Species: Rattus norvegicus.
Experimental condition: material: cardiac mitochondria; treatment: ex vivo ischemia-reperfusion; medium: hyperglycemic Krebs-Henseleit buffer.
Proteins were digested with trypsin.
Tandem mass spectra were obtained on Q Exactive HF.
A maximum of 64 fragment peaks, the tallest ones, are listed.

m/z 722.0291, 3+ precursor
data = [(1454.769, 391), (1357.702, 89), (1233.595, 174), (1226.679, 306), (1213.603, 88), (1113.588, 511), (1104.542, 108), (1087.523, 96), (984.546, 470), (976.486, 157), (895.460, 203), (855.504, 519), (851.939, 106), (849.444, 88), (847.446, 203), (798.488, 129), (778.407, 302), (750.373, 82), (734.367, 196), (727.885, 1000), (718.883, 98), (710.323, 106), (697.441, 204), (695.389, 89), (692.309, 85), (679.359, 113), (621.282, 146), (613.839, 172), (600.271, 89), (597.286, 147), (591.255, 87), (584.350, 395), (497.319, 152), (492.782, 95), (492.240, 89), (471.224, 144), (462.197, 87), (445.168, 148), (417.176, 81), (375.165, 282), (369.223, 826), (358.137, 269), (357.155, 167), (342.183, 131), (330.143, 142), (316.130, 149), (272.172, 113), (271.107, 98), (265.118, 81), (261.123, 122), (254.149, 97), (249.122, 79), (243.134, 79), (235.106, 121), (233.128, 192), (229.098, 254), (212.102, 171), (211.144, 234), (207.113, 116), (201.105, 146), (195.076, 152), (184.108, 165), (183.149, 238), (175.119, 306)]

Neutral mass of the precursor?
(m/z − 1.00728) × 3 = 2163.065 Da.

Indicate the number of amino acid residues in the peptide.
Its length is 19 residues.

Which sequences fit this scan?
NPYSFTPMLEEGTLSKPPR
ID confidence: 99%
Other candidates: none in contention

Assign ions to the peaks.
175.12 y1, 272.17 y2, 369.22 y3, 497.32 y4, 584.35 y5, 697.44 y6, 798.49 y7, 855.50 y8, 984.55 y9, 1113.59 y10, 1226.68 y11, 613.84 y11++, 1357.70 y12, 679.36 y12++, 1454.77 y13, 727.89 y13++, 778.41 y14++, 851.94 y15++, 895.46 y16++, 212.10 b2, 375.17 b3, 462.20 b4, 718.88 y13-H2O++, 195.08 b2-NH3, 357.16 b3-H2O, 358.14 b3-NH3, 445.17 b4-NH3, 591.26 b5-H2O, 692.31 b6-H2O, 184.11 a2, 201.11 PM-CO internal, 207.11 SF-CO internal, 229.10 PM internal, 233.13 PY-CO internal, 235.11 SF internal, 243.13 LE internal, 249.12 FT internal, 261.12 PY internal, 342.18 PML internal, 471.22 PMLE internal, 600.27 PMLEE internal

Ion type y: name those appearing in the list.
y1, y2, y3, y4, y5, y6, y7, y8, y9, y10, y11, y12, y13, y14, y15 and y16.

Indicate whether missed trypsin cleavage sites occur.
No missed cleavages.

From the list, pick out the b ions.
b2, b3 and b4.